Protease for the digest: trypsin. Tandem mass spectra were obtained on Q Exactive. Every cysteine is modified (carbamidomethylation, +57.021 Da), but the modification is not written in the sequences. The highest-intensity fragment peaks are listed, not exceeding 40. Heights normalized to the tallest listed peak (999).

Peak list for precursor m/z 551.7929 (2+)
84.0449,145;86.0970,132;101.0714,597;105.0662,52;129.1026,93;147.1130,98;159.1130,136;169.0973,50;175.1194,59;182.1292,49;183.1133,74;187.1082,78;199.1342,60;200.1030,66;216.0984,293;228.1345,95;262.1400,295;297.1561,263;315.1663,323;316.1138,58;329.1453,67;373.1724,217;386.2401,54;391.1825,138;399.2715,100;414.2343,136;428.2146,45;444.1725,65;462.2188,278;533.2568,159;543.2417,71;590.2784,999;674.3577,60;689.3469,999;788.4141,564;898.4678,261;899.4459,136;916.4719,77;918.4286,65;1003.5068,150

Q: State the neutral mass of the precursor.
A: In daltons, 1101.571, from (m/z − 1.00728) × 2.

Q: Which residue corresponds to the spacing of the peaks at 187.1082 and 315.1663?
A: Gap of 128.0581 observed, consistent with residue mass 128.0586 for glutamine (Q).

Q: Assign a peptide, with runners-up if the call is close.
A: VSQVVGAAEDK
Confidence: 99%

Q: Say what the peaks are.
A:
84.0449: immonium E-H2O
101.0714: immonium Q
129.1026: y1-H2O
147.1130: y1
159.1130: a2
169.0973: b2-H2O
187.1082: b2
200.1030: int. GAA
216.0984: int. SQ
228.1345: int. QV
262.1400: y2
297.1561: b3-H2O
315.1663: b3
316.1138: int. AED
329.1453: int. GAAE
373.1724: y3-H2O
386.2401: a4
391.1825: y3
414.2343: b4
462.2188: y4
533.2568: y5
590.2784: y6
689.3469: y7
788.4141: y8
898.4678: y9-H2O
899.4459: y9-NH3
916.4719: y9
1003.5068: y10

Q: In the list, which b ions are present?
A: b2, b3 and b4.

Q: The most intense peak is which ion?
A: The peak at m/z 689.3469 is the ion y7, which here means the last 7 residues (VGAAEDK), charge 1+.

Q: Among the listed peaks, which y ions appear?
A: y1, y2, y3, y4, y5, y6, y7, y8, y9 and y10.

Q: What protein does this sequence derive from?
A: Glutaconyl-CoA decarboxylase subunit beta (gcdB, A0A0B7GWC4, Treponema phagedenis), residues 338 to 348.